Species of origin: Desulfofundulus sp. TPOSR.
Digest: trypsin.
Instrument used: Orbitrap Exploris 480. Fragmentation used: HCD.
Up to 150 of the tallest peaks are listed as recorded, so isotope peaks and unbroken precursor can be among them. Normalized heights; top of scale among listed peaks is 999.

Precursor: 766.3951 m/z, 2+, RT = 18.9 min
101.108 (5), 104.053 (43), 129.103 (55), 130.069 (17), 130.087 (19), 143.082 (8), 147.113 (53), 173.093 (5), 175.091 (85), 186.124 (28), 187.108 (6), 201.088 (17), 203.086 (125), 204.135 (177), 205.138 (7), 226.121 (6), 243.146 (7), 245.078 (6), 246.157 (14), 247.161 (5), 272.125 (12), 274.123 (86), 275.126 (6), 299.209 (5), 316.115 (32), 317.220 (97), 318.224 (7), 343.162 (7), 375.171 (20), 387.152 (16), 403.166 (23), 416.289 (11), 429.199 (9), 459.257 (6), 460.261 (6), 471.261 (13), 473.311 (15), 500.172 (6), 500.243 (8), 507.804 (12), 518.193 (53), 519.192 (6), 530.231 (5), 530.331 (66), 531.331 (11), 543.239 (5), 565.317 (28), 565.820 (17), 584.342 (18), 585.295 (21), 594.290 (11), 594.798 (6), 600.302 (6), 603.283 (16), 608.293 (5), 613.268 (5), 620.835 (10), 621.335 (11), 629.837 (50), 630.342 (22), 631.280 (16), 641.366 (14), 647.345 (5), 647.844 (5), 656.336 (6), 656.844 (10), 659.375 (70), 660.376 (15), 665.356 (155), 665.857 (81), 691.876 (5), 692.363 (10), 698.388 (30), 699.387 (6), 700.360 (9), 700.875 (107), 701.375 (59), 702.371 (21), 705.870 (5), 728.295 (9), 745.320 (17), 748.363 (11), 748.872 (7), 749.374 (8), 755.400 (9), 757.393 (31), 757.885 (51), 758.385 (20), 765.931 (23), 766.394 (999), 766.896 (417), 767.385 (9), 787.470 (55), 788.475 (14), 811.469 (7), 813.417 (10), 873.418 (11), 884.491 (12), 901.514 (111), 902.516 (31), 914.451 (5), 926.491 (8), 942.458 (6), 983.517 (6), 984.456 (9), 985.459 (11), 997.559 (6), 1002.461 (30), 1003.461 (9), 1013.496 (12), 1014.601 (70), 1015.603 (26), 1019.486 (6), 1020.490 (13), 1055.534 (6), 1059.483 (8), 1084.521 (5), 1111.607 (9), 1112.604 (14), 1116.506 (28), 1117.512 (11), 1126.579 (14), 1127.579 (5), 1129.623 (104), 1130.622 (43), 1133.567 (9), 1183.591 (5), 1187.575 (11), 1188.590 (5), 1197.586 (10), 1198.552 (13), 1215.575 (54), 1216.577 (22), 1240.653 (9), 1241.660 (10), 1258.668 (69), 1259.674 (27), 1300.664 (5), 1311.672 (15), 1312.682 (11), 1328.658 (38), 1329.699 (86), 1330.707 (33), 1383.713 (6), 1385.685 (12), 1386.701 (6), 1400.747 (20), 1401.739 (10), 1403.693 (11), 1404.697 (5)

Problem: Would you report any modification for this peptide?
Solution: No modification to report.

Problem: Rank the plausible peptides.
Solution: MAAEDLNKEGGVLGK (near certain, 99%)

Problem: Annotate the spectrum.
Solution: K immonium (101.108) | M immonium (104.053) | y1-H2O (129.103) | y1-NH3 (130.087) | internal-AA (143.082) | y1 (147.113) | internal-AE-CO (173.093) | a2 (175.091) | y2-H2O (186.124) | y2-NH3 (187.108) | internal-AE (201.088) | b2 (203.086) | y2 (204.135) | y2 M+1 (205.138) | internal-NK (243.146) | internal-ED (245.078) | internal-AAE (272.125) | b3 (274.123) | b3 M+1 (275.126) | y3-H2O (299.209) | internal-AED (316.115) | y3 (317.220) | y3 M+1 (318.224) | internal-DLN (343.162) | a4 (375.171) | internal-AAED (387.152) | b4 (403.166) | y4 (416.289) | internal-AEDL (429.199) | internal-DLNK (471.261) | y5 (473.311) | y10^2 (507.804) | b5 (518.193) | b5 M+1 (519.192) | y6 (530.331) | y6 M+1 (531.331) | y11^2 (565.317) | y11^2 M+1 (565.820) | a6 (603.283) | b12^2 (608.293) | b6-H2O (613.268) | y12-H2O^2 (620.835) | y12-H2O^2 M+1 (621.335) | y12^2 (629.837) | y12^2 M+1 (630.342) | b6 (631.280) | y7-H2O (641.366) | y13-NH3^2 (656.844) | y7 (659.375) | y7 M+1 (660.376) | y13^2 (665.356) | y13^2 M+1 (665.857) | y14-H2O^2 (691.876) | y14-NH3^2 (692.363) | y14^2 (700.875) | y14^2 M+1 (701.375) | b7-NH3 (728.295) | b7 (745.320) | precursor-H2O^2 (757.393) | precursor-NH3^2 (757.885) | precursor-NH3^2 M+1 (758.385) | precursor^2 (766.394) | precursor^2 M+1 (766.896) | y8 (787.470) | y8 M+1 (788.475) | b8 (873.418) | y9-NH3 (884.491) | y9 (901.514) | y9 M+1 (902.516) | b9-H2O (984.456) | b9 (1002.461) | b9 M+1 (1003.461) | y10 (1014.601) | y10 M+1 (1015.603) | b10 (1059.483) | y11-H2O (1111.607) | y11-NH3 (1112.604) | b11 (1116.506) | b11 M+1 (1117.512) | y11 (1129.623) | y11 M+1 (1130.622) | a12 (1187.575) | b12-NH3 (1198.552) | b12 (1215.575) | b12 M+1 (1216.577) | y12-H2O (1240.653) | y12-H2O M+1 (1241.660) | y12 (1258.668) | y12 M+1 (1259.674) | a13 (1300.664) | b13 (1328.658) | y13 (1329.699) | y13 M+1 (1330.707) | y14-NH3 (1383.713) | b14 (1385.685) | y14 (1400.747) | y14 M+1 (1401.739)